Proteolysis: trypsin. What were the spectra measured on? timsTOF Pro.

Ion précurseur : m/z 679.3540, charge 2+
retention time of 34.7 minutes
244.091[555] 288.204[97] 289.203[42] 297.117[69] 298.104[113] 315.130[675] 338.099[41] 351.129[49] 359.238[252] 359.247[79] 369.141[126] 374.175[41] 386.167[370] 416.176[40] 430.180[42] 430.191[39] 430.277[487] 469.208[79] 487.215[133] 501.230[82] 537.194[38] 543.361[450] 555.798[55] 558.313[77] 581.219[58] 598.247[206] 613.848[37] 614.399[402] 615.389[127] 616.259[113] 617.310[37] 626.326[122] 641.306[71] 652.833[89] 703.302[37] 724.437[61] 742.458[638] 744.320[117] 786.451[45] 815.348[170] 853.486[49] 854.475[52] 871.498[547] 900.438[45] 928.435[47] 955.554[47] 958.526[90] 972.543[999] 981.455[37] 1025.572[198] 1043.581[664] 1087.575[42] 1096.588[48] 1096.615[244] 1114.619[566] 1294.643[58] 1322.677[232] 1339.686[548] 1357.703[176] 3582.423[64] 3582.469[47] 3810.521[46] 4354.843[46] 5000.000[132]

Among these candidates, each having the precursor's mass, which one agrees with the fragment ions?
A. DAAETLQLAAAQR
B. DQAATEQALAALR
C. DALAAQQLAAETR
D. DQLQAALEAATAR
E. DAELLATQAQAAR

B
Compare the matched b and y ions: 0 for A, 18 for B, 0 for C, 2 for D and 0 for E.

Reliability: 99%
Fragment assignments:
* 972.543 = y9
* 315.130 = b3
* 1043.581 = y10
* 742.458 = y7
* 1114.619 = y11
* 244.091 = b2
* 871.498 = y8
* 430.277 = y4
* 543.361 = y5
* 614.399 = y6
* 386.167 = b4
* 359.238 = y3
* 1096.615 = y11-H2O
* 598.247 = b6-H2O
* 1025.572 = y10-H2O
* 1357.703 = prec
* 815.348 = b8
* 487.215 = b5
* 369.141 = b4-NH3
* 744.320 = b7
* 298.104 = b3-NH3
* 616.259 = b6
* 288.204 = y2
* 469.208 = b5-H2O
* 297.117 = b3-H2O
* 854.475 = y8-NH3
* 853.486 = y8-H2O
* 928.435 = b9
* 900.438 = a9
* 430.191 = internal ATEQ
* 981.455 = b10-H2O